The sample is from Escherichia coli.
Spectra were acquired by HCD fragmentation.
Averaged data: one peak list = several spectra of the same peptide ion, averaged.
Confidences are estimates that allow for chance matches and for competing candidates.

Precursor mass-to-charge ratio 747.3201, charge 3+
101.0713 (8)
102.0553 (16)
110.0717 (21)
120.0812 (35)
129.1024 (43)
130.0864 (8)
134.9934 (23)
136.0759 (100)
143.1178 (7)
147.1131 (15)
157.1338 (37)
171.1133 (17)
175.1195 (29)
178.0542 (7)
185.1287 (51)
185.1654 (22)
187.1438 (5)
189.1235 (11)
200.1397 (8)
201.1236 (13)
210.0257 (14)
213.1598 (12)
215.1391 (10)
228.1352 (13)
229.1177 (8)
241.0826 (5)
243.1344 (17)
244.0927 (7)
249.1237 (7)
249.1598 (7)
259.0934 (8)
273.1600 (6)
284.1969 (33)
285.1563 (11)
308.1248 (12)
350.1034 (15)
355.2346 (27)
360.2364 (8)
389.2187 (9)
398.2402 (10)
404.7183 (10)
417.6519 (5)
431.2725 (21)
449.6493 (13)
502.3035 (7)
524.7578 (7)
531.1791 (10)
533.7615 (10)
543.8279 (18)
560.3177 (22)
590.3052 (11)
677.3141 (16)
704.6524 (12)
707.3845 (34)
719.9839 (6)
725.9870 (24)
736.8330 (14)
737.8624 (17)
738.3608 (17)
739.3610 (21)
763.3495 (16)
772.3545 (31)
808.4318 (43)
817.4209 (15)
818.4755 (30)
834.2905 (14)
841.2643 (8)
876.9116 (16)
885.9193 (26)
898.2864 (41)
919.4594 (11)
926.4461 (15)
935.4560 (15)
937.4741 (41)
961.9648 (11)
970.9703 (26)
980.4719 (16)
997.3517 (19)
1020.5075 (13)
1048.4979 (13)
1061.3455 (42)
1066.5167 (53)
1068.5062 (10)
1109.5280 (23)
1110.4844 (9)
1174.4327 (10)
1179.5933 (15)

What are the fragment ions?
175.1195 y1+ +R
360.2364 y3+ +GK
431.2725 y4+ +A
560.3177 y5+ +E
707.3845 y6+ +F
808.4318 y7+ +T
404.7183 y7++
937.4741 y8+ +E
1066.5167 y9+ +E
533.7615 y9++
1179.5933 y10+ +L
590.3052 y10++
841.2643 b6+
898.2864 b7+ +G
449.6493 b7++
1061.3455 b8+ +Y
531.1791 b8++
1174.4327 b9+ +L
919.4594 y8-H2O+
1048.4979 y9-H2O+
524.7578 y9-H2O++
834.2905 b7-CH4SO+
997.3517 b8-CH4SO+
725.9870 prec-CH4SO+++
102.0553 imm. E
110.0717 imm. H
120.0812 imm. F
136.0759 imm. Y

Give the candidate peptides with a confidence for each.
HM(ox)M(ox)M(ox)DFGYLEETFEAGKR (near certain)

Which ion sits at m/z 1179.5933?
The ion y10+ accounts for m/z 1179.5933: the last 10 residues (LEETFEAGKR), charge 1+.